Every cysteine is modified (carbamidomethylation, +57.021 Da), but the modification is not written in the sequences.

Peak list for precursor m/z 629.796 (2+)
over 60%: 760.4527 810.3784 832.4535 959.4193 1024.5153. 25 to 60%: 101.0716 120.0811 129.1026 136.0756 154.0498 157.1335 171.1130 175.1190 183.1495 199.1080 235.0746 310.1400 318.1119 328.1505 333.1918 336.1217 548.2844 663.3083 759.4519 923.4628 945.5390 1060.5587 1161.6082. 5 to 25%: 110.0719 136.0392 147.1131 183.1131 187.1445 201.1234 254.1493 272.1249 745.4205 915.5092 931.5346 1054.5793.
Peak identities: imm(Q) 101.0716, imm(F) 120.0811, y1-H2O 129.1026, y1 147.1131, b2 235.0746, b3-CH4SO 272.1249, b3-H2O 318.1119, y2 333.1918, b3 336.1217, y4 548.2844, y5 663.3083, y6 810.3784, y7 923.4628, y8 1024.5153
Proposed peptide: SM[Oxidation]TLFDSQWK
Chance of being right: 90%
Molecular formula: C56H83N13O18S
Matched intensity: 38%
Cleavages seen: 7 of 9
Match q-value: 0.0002
Source protein: V-type proton ATPase subunit a (SMACR_08441, A0A8S8ZFZ8)
Protein positions: 415-424
Organism: Sordaria macrospora
Measured neutral mass: 1257.577 Da

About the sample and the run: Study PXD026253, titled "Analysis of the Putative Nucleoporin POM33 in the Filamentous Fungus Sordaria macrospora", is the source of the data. Sample from Sordaria macrospora. Proteins were digested with trypsin. The peptides were measured on Q Exactive HF. Multiply charged fragments may be listed at their singly charged m/z, since the data were charge-deconvoluted.